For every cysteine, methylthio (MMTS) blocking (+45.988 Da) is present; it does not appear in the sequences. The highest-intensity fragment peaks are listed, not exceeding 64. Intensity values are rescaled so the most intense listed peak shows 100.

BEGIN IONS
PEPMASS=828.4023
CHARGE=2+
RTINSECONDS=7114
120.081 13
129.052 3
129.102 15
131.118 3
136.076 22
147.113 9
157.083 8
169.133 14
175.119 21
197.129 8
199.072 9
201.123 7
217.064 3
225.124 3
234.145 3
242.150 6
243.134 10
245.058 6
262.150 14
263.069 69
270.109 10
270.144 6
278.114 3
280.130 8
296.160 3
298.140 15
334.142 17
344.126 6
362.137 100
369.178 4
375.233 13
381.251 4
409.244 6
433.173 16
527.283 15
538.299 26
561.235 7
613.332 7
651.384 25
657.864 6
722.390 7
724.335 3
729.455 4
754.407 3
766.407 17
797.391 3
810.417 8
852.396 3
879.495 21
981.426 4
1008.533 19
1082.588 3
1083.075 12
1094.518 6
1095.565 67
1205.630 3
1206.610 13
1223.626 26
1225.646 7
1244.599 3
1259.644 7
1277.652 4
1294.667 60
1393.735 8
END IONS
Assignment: M(+15.99)DVAQSELDIYLSR
Match confidence: 99%
Formula: C70H114N18O26S; Precursor mass error: +1.7 ppm; Intensity explained: 74%; Bonds covered: 12 of 13; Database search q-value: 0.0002; Protein: Structural maintenance of chromosomes protein 4 (SMC4, Q9NTJ3); Taxon: Homo sapiens; Order taken from the database: M1-D2
Explained peaks:
| m/z | ion |
|---|---|
| 362.14 | b3 |
| 263.07 | b2 |
| 1095.57 | y9 |
| 1294.67 | y11 |
| 1223.63 | y10 |
| 538.30 | y4 |
| 651.38 | y5 |
| 136.08 | imm(Y) |
| 175.12 | y1 |
| 879.50 | y7 |
| 1008.53 | y8 |
| 334.14 | a3 |
| 766.41 | y6 |
| 433.17 | b4 |
| 298.14 | b3-CH4SO |
| 262.15 | y2 |
| 1206.61 | y10-NH3 |
| 375.23 | y3 |
| 243.13 | internal EL |
| 199.07 | b2-CH4SO |
| 1393.74 | y12 |
| 201.12 | internal LS |
| 561.24 | b5 |
| 344.13 | b3-H2O |
| 245.06 | b2-H2O |
| 369.18 | b4-CH4SO |
| 1277.65 | y11-NH3 |
| 1205.63 | y10-H2O |
| 225.12 | internal EL-H2O |

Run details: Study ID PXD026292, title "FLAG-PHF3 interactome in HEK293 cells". The sample is from Homo sapiens. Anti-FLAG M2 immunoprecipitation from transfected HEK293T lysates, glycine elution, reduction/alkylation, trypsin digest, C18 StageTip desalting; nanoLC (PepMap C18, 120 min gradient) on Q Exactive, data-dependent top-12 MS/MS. Experimental condition: strain: HEK293T; material: cells (anti-FLAG immunoprecipitate); time: 48 h after transfection; extract: glycine eluate, trypsin digest. Proteolysis was carried out with trypsin. These are HCD spectra acquired on Q Exactive.